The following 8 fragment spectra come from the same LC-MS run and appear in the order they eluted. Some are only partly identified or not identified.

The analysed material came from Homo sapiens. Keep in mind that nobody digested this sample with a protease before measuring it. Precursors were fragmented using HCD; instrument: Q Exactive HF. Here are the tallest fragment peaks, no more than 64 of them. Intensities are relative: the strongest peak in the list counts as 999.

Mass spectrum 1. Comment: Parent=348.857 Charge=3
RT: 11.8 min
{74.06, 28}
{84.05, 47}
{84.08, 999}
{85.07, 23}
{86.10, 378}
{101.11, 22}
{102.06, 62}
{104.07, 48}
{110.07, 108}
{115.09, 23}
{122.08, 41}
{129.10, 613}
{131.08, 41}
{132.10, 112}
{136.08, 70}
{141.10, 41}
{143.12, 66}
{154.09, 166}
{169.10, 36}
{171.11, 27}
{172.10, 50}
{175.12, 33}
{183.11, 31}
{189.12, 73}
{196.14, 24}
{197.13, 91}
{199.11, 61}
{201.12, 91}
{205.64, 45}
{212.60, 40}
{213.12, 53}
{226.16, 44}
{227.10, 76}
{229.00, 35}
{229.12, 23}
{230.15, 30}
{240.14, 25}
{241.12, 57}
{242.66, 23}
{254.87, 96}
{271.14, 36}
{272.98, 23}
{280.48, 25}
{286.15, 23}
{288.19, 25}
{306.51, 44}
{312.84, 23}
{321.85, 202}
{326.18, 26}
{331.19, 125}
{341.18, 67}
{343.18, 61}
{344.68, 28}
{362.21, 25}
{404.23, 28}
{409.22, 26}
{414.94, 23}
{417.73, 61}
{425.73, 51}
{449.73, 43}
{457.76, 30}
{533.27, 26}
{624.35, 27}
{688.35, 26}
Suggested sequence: KEVSKM(ox)HGL (prob. 99%)
Peaks accounted for:
{74.06, 28} "?"
{84.05, 47} "immonium E-H2O"
{84.08, 999} "immonium K-NH3"
{85.07, 23} "?"
{86.10, 378} "immonium L/I"
{101.11, 22} "a1"
{102.06, 62} "immonium E"
{104.07, 48} "?"
{110.07, 108} "immonium H"
{115.09, 23} "?"
{122.08, 41} "?"
{129.10, 613} "?"
{131.08, 41} "?"
{132.10, 112} "y1"
{136.08, 70} "?"
{141.10, 41} "?"
{143.12, 66} "?"
{154.09, 166} "?"
{169.10, 36} "?"
{171.11, 27} "y2-H2O"
{172.10, 50} "?"
{175.12, 33} "?"
{183.11, 31} "?"
{189.12, 73} "y2"
{196.14, 24} "?"
{197.13, 91} "?"
{199.11, 61} "?"
{201.12, 91} "?"
{205.64, 45} "?"
{212.60, 40} "?"
{213.12, 53} "?"
{226.16, 44} "?"
{227.10, 76} "?"
{229.00, 35} "?"
{229.12, 23} "?"
{230.15, 30} "a2"
{240.14, 25} "b2-H2O"
{241.12, 57} "b2-NH3"
{242.66, 23} "?"
{254.87, 96} "?"
{271.14, 36} "?"
{272.98, 23} "?"
{280.48, 25} "?"
{286.15, 23} "?"
{288.19, 25} "?"
{306.51, 44} "?"
{312.84, 23} "?"
{321.85, 202} "?"
{326.18, 26} "y3"
{331.19, 125} "?"
{341.18, 67} "?"
{343.18, 61} "precursor-NH3+++"
{344.68, 28} "y6++"
{362.21, 25} "?"
{404.23, 28} "?"
{409.22, 26} "y4-CH4SO"
{414.94, 23} "?"
{417.73, 61} "?"
{425.73, 51} "?"
{449.73, 43} "y8-H2O++"
{457.76, 30} "?"
{533.27, 26} "?"
{624.35, 27} "y6-CH4SO"
{688.35, 26} "y6"

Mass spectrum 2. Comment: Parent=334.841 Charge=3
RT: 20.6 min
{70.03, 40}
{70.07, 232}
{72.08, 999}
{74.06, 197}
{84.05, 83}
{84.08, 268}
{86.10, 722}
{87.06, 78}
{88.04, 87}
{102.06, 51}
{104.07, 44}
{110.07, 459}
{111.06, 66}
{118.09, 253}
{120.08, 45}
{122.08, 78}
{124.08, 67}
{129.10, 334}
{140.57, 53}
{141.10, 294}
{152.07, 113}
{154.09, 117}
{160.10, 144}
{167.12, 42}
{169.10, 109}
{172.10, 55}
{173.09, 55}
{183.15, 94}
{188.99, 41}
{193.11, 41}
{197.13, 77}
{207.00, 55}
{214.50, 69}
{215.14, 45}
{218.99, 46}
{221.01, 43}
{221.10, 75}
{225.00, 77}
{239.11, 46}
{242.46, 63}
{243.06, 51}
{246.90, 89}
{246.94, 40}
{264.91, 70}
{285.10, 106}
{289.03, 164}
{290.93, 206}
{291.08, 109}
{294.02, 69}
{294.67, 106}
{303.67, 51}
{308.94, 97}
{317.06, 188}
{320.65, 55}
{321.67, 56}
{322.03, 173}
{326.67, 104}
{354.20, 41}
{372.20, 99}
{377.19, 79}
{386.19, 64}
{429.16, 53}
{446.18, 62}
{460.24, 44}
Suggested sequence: HM(ox)SGKLTNV (prob. 90%)
Peaks accounted for:
{70.03, 40} "?"
{70.07, 232} "?"
{72.08, 999} "immonium V"
{74.06, 197} "immonium T"
{84.05, 83} "?"
{84.08, 268} "immonium K-NH3"
{86.10, 722} "immonium L/I"
{87.06, 78} "immonium N"
{88.04, 87} "?"
{102.06, 51} "?"
{104.07, 44} "?"
{110.07, 459} "immonium H"
{111.06, 66} "?"
{118.09, 253} "y1"
{120.08, 45} "?"
{122.08, 78} "?"
{124.08, 67} "?"
{129.10, 334} "?"
{140.57, 53} "?"
{141.10, 294} "?"
{152.07, 113} "?"
{154.09, 117} "?"
{160.10, 144} "?"
{167.12, 42} "?"
{169.10, 109} "?"
{172.10, 55} "?"
{173.09, 55} "?"
{183.15, 94} "?"
{188.99, 41} "?"
{193.11, 41} "?"
{197.13, 77} "?"
{207.00, 55} "?"
{214.50, 69} "?"
{215.14, 45} "?"
{218.99, 46} "?"
{221.01, 43} "?"
{221.10, 75} "b2-CH4SO"
{225.00, 77} "?"
{239.11, 46} "?"
{242.46, 63} "?"
{243.06, 51} "?"
{246.90, 89} "?"
{246.94, 40} "?"
{264.91, 70} "?"
{285.10, 106} "b2"
{289.03, 164} "?"
{290.93, 206} "?"
{291.08, 109} "?"
{294.02, 69} "?"
{294.67, 106} "?"
{303.67, 51} "?"
{308.94, 97} "?"
{317.06, 188} "?"
{320.65, 55} "?"
{321.67, 56} "?"
{322.03, 173} "?"
{326.67, 104} "b6-H2O++"
{354.20, 41} "?"
{372.20, 99} "?"
{377.19, 79} "b7-H2O++"
{386.19, 64} "b7++"
{429.16, 53} "b4"
{446.18, 62} "?"
{460.24, 44} "?"

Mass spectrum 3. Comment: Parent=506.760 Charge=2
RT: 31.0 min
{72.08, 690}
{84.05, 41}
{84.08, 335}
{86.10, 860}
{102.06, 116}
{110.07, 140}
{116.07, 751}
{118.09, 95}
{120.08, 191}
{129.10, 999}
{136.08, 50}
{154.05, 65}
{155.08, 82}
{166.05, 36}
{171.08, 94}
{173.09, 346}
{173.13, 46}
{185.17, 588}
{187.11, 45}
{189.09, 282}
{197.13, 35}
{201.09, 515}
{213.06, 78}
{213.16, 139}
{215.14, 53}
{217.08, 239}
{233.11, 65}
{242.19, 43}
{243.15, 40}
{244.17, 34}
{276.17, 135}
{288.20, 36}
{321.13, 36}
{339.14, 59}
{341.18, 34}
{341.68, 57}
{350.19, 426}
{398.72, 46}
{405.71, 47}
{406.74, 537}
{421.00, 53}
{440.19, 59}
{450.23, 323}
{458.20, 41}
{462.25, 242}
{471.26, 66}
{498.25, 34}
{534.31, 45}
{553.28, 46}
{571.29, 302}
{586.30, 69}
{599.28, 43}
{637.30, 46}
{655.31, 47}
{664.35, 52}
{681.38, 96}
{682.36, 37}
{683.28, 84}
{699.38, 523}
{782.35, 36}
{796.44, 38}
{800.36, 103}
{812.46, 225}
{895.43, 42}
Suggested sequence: TLQAGPGGASGP (prob. 85%); alternatively SEFKYNKP (prob. 10%)
Different peptides fit this precursor.
Peaks accounted for under the best match:
{72.08, 690} "?"
{84.05, 41} "immonium Q-NH3"
{84.08, 335} "?"
{86.10, 860} "immonium L/I"
{102.06, 116} "?"
{110.07, 140} "?"
{116.07, 751} "y1"
{118.09, 95} "?"
{120.08, 191} "?"
{129.10, 999} "?"
{136.08, 50} "?"
{154.05, 65} "?"
{155.08, 82} "y2-H2O"
{166.05, 36} "?"
{171.08, 94} "?"
{173.09, 346} "y2"
{173.13, 46} "?"
{185.17, 588} "?"
{187.11, 45} "?"
{189.09, 282} "?"
{197.13, 35} "b2-H2O"
{201.09, 515} "?"
{213.06, 78} "?"
{213.16, 139} "?"
{215.14, 53} "b2"
{217.08, 239} "?"
{233.11, 65} "?"
{242.19, 43} "?"
{243.15, 40} "?"
{244.17, 34} "?"
{276.17, 135} "?"
{288.20, 36} "?"
{321.13, 36} "?"
{339.14, 59} "?"
{341.18, 34} "?"
{341.68, 57} "?"
{350.19, 426} "?"
{398.72, 46} "?"
{405.71, 47} "?"
{406.74, 537} "?"
{421.00, 53} "?"
{440.19, 59} "?"
{450.23, 323} "?"
{458.20, 41} "?"
{462.25, 242} "?"
{471.26, 66} "b5"
{498.25, 34} "precursor-NH3++"
{534.31, 45} "?"
{553.28, 46} "?"
{571.29, 302} "?"
{586.30, 69} "?"
{599.28, 43} "y8"
{637.30, 46} "?"
{655.31, 47} "?"
{664.35, 52} "b8-H2O"
{681.38, 96} "?"
{682.36, 37} "b8"
{683.28, 84} "?"
{699.38, 523} "?"
{782.35, 36} "?"
{796.44, 38} "?"
{800.36, 103} "?"
{812.46, 225} "?"
{895.43, 42} "?"

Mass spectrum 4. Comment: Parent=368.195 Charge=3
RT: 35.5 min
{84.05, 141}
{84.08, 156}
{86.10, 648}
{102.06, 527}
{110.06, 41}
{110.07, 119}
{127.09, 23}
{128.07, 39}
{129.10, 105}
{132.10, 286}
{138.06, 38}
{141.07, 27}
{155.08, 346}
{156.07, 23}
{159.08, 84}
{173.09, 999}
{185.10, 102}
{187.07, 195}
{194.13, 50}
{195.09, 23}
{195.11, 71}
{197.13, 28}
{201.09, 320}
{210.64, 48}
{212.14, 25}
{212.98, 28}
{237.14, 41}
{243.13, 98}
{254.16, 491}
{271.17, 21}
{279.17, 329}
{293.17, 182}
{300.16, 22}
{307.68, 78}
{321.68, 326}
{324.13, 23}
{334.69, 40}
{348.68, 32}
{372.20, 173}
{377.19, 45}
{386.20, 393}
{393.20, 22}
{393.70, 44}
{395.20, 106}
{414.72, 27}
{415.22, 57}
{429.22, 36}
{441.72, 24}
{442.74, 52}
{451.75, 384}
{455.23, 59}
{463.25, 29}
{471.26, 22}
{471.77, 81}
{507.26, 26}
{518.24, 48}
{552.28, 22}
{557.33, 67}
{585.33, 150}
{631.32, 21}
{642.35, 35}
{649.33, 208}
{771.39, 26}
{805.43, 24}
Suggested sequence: AEPRPPHGEL (prob. 99%)
Peaks accounted for:
{84.05, 141} "immonium E-H2O"
{84.08, 156} "?"
{86.10, 648} "immonium L/I"
{102.06, 527} "immonium E"
{110.06, 41} "?"
{110.07, 119} "immonium H"
{127.09, 23} "?"
{128.07, 39} "?"
{129.10, 105} "?"
{132.10, 286} "y1"
{138.06, 38} "?"
{141.07, 27} "?"
{155.08, 346} "?"
{156.07, 23} "?"
{159.08, 84} "?"
{173.09, 999} "a2"
{185.10, 102} "?"
{187.07, 195} "?"
{194.13, 50} "?"
{195.09, 23} "?"
{195.11, 71} "?"
{197.13, 28} "?"
{201.09, 320} "b2"
{210.64, 48} "?"
{212.14, 25} "?"
{212.98, 28} "?"
{237.14, 41} "?"
{243.13, 98} "y2-H2O"
{254.16, 491} "?"
{271.17, 21} "?"
{279.17, 329} "?"
{293.17, 182} "?"
{300.16, 22} "y3-H2O"
{307.68, 78} "?"
{321.68, 326} "?"
{324.13, 23} "HGE internal"
{334.69, 40} "?"
{348.68, 32} "?"
{372.20, 173} "?"
{377.19, 45} "?"
{386.20, 393} "?"
{393.20, 22} "?"
{393.70, 44} "?"
{395.20, 106} "?"
{414.72, 27} "?"
{415.22, 57} "?"
{429.22, 36} "?"
{441.72, 24} "?"
{442.74, 52} "y8-H2O++"
{451.75, 384} "y8++"
{455.23, 59} "y4"
{463.25, 29} "?"
{471.26, 22} "?"
{471.77, 81} "?"
{507.26, 26} "y9-H2O++"
{518.24, 48} "PPHGE internal"
{552.28, 22} "y5"
{557.33, 67} "?"
{585.33, 150} "PRPPH internal"
{631.32, 21} "b6-NH3"
{642.35, 35} "PRPPHG internal"
{649.33, 208} "y6"
{771.39, 26} "?"
{805.43, 24} "y7"

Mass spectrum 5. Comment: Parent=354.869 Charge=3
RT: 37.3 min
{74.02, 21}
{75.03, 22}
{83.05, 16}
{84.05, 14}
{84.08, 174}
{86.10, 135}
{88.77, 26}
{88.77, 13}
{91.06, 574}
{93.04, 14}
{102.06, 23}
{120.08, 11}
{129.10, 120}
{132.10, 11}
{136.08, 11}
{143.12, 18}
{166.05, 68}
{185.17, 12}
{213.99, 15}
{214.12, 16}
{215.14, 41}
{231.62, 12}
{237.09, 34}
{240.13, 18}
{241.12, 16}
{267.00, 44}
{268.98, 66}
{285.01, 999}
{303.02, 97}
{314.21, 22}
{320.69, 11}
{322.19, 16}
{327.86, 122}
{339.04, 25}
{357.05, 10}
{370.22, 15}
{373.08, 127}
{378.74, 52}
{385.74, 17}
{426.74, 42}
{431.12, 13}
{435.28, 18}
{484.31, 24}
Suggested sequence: KEEKGIVLM(ox) (prob. 45%); alternatively TLVVAGM(ox)VGSI (prob. 10%)
Different peptides fit this precursor.
Peaks accounted for under the best match:
{74.02, 21} "?"
{75.03, 22} "?"
{83.05, 16} "?"
{84.05, 14} "immonium E-H2O"
{84.08, 174} "immonium K-NH3"
{86.10, 135} "immonium L/I"
{88.77, 26} "?"
{88.77, 13} "?"
{91.06, 574} "?"
{93.04, 14} "?"
{102.06, 23} "immonium E"
{120.08, 11} "?"
{129.10, 120} "?"
{132.10, 11} "?"
{136.08, 11} "?"
{143.12, 18} "?"
{166.05, 68} "y1"
{185.17, 12} "?"
{213.99, 15} "?"
{214.12, 16} "?"
{215.14, 41} "y2-CH4SO"
{231.62, 12} "?"
{237.09, 34} "?"
{240.13, 18} "b2-H2O"
{241.12, 16} "b2-NH3"
{267.00, 44} "?"
{268.98, 66} "?"
{285.01, 999} "?"
{303.02, 97} "?"
{314.21, 22} "y3-CH4SO"
{320.69, 11} "?"
{322.19, 16} "?"
{327.86, 122} "?"
{339.04, 25} "?"
{357.05, 10} "?"
{370.22, 15} "?"
{373.08, 127} "?"
{378.74, 52} "?"
{385.74, 17} "?"
{426.74, 42} "?"
{431.12, 13} "?"
{435.28, 18} "?"
{484.31, 24} "y5-CH4SO"

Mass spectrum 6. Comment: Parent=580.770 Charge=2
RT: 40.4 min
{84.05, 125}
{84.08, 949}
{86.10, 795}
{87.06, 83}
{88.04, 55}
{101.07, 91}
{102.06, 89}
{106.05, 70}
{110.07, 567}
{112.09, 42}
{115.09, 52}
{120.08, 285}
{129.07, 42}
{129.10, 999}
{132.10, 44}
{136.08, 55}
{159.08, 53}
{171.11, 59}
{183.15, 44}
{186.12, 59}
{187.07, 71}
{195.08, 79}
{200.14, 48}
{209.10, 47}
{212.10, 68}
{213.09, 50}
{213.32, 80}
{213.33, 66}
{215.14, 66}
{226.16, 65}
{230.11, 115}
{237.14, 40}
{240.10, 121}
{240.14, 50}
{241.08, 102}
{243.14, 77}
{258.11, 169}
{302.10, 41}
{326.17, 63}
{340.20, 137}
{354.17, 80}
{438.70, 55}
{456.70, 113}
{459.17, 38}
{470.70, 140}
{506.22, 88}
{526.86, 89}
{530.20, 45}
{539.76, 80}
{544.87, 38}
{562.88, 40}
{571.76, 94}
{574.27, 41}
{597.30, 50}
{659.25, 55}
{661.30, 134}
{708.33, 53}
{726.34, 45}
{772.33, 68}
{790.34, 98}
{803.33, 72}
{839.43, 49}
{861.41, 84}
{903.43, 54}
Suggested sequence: QEIESSM(ox)HAL (prob. 99%)
Peaks accounted for:
{84.05, 125} "immonium E-H2O"
{84.08, 949} "?"
{86.10, 795} "immonium L/I"
{87.06, 83} "?"
{88.04, 55} "?"
{101.07, 91} "a1"
{102.06, 89} "immonium E"
{106.05, 70} "?"
{110.07, 567} "immonium H"
{112.09, 42} "?"
{115.09, 52} "?"
{120.08, 285} "?"
{129.07, 42} "?"
{129.10, 999} "?"
{132.10, 44} "y1"
{136.08, 55} "?"
{159.08, 53} "?"
{171.11, 59} "?"
{183.15, 44} "?"
{186.12, 59} "?"
{187.07, 71} "?"
{195.08, 79} "?"
{200.14, 48} "?"
{209.10, 47} "?"
{212.10, 68} "?"
{213.09, 50} "?"
{213.32, 80} "?"
{213.33, 66} "?"
{215.14, 66} "?"
{226.16, 65} "?"
{230.11, 115} "a2"
{237.14, 40} "?"
{240.10, 121} "b2-H2O"
{240.14, 50} "?"
{241.08, 102} "b2-NH3"
{243.14, 77} "?"
{258.11, 169} "b2"
{302.10, 41} "?"
{326.17, 63} "?"
{340.20, 137} "y3"
{354.17, 80} "b3-NH3"
{438.70, 55} "?"
{456.70, 113} "?"
{459.17, 38} "SSM(ox)H internal"
{470.70, 140} "b8-H2O++"
{506.22, 88} "b9-H2O++"
{526.86, 89} "?"
{530.20, 45} "?"
{539.76, 80} "?"
{544.87, 38} "?"
{562.88, 40} "?"
{571.76, 94} "precursor-H2O++"
{574.27, 41} "y5"
{597.30, 50} "y6-CH4SO"
{659.25, 55} "?"
{661.30, 134} "y6"
{708.33, 53} "?"
{726.34, 45} "y7-CH4SO"
{772.33, 68} "y7-H2O"
{790.34, 98} "y7"
{803.33, 72} "b7-H2O"
{839.43, 49} "y8-CH4SO"
{861.41, 84} "?"
{903.43, 54} "y8"

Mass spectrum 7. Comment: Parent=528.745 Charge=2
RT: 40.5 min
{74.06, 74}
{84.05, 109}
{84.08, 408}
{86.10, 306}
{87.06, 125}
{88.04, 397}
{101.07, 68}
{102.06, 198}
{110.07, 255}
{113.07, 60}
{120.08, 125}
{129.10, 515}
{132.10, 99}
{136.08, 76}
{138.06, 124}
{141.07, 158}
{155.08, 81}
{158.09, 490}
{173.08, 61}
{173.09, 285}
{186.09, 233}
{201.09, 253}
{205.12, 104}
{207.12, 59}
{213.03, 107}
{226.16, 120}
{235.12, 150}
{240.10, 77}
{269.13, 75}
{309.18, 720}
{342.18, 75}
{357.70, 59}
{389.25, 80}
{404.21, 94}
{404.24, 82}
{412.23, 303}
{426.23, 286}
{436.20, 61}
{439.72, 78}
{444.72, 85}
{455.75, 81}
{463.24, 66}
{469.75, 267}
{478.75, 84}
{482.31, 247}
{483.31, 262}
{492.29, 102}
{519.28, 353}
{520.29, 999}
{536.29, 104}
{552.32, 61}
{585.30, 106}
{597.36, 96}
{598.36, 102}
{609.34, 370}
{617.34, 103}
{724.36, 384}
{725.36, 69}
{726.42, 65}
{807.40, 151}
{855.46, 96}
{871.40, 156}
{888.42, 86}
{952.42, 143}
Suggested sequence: NAM(ox)DGYRTL (prob. 99%)
Peaks accounted for:
{74.06, 74} "immonium T"
{84.05, 109} "?"
{84.08, 408} "?"
{86.10, 306} "immonium L/I"
{87.06, 125} "a1"
{88.04, 397} "immonium D"
{101.07, 68} "?"
{102.06, 198} "?"
{110.07, 255} "?"
{113.07, 60} "?"
{120.08, 125} "?"
{129.10, 515} "?"
{132.10, 99} "y1"
{136.08, 76} "immonium Y"
{138.06, 124} "?"
{141.07, 158} "?"
{155.08, 81} "?"
{158.09, 490} "a2"
{173.08, 61} "?"
{173.09, 285} "?"
{186.09, 233} "b2"
{201.09, 253} "?"
{205.12, 104} "?"
{207.12, 59} "?"
{213.03, 107} "?"
{226.16, 120} "?"
{235.12, 150} "?"
{240.10, 77} "?"
{269.13, 75} "b3-CH4SO"
{309.18, 720} "?"
{342.18, 75} "?"
{357.70, 59} "?"
{389.25, 80} "y3"
{404.21, 94} "y7-CH4SO++"
{404.24, 82} "?"
{412.23, 303} "?"
{426.23, 286} "?"
{436.20, 61} "y7++"
{439.72, 78} "?"
{444.72, 85} "?"
{455.75, 81} "?"
{463.24, 66} "?"
{469.75, 267} "?"
{478.75, 84} "?"
{482.31, 247} "?"
{483.31, 262} "?"
{492.29, 102} "?"
{519.28, 353} "?"
{520.29, 999} "?"
{536.29, 104} "?"
{552.32, 61} "y4"
{585.30, 106} "?"
{597.36, 96} "?"
{598.36, 102} "?"
{609.34, 370} "y5"
{617.34, 103} "?"
{724.36, 384} "y6"
{725.36, 69} "?"
{726.42, 65} "?"
{807.40, 151} "y7-CH4SO"
{855.46, 96} "?"
{871.40, 156} "y7"
{888.42, 86} "?"
{952.42, 143} "?"
Looks chimeric with: RLSYPPHSV, charge 2, m/z 528.29; its peaks: 205.12: y2; 342.18: y3; 520.29: b4; 536.29: y5; 617.34: b5

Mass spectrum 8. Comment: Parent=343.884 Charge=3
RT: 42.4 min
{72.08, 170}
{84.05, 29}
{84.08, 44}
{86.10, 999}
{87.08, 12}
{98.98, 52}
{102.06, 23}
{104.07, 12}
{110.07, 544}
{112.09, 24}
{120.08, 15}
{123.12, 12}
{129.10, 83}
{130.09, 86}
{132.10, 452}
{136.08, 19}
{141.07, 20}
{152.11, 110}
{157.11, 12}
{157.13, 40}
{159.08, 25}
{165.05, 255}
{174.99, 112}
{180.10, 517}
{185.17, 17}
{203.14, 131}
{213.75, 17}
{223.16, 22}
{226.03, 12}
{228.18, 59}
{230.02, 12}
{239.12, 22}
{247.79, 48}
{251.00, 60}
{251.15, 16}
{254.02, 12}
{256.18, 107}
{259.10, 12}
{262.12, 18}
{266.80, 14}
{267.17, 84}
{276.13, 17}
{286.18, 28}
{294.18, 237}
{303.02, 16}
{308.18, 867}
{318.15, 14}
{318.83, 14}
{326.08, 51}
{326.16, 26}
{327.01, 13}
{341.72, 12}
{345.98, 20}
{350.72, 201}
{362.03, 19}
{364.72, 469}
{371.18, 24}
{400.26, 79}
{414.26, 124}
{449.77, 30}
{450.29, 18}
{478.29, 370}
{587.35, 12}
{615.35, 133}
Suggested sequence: RLAHHLVAL (prob. 99%)
Peaks accounted for:
{72.08, 170} "immonium V"
{84.05, 29} "?"
{84.08, 44} "?"
{86.10, 999} "immonium L/I"
{87.08, 12} "?"
{98.98, 52} "?"
{102.06, 23} "?"
{104.07, 12} "?"
{110.07, 544} "immonium H"
{112.09, 24} "immonium R-NH3"
{120.08, 15} "?"
{123.12, 12} "?"
{129.10, 83} "?"
{130.09, 86} "?"
{132.10, 452} "y1"
{136.08, 19} "?"
{141.07, 20} "?"
{152.11, 110} "?"
{157.11, 12} "?"
{157.13, 40} "?"
{159.08, 25} "?"
{165.05, 255} "?"
{174.99, 112} "?"
{180.10, 517} "?"
{185.17, 17} "?"
{203.14, 131} "y2"
{213.75, 17} "?"
{223.16, 22} "HL-CO internal"
{226.03, 12} "?"
{228.18, 59} "?"
{230.02, 12} "?"
{239.12, 22} "?"
{247.79, 48} "?"
{251.00, 60} "?"
{251.15, 16} "HL internal"
{254.02, 12} "?"
{256.18, 107} "?"
{259.10, 12} "?"
{262.12, 18} "?"
{266.80, 14} "?"
{267.17, 84} "?"
{276.13, 17} "?"
{286.18, 28} "?"
{294.18, 237} "?"
{303.02, 16} "?"
{308.18, 867} "b5++"
{318.15, 14} "?"
{318.83, 14} "?"
{326.08, 51} "?"
{326.16, 26} "?"
{327.01, 13} "?"
{341.72, 12} "?"
{345.98, 20} "?"
{350.72, 201} "?"
{362.03, 19} "?"
{364.72, 469} "b6++"
{371.18, 24} "?"
{400.26, 79} "?"
{414.26, 124} "b7++"
{449.77, 30} "b8++"
{450.29, 18} "a4"
{478.29, 370} "b4"
{587.35, 12} "a5"
{615.35, 133} "b5"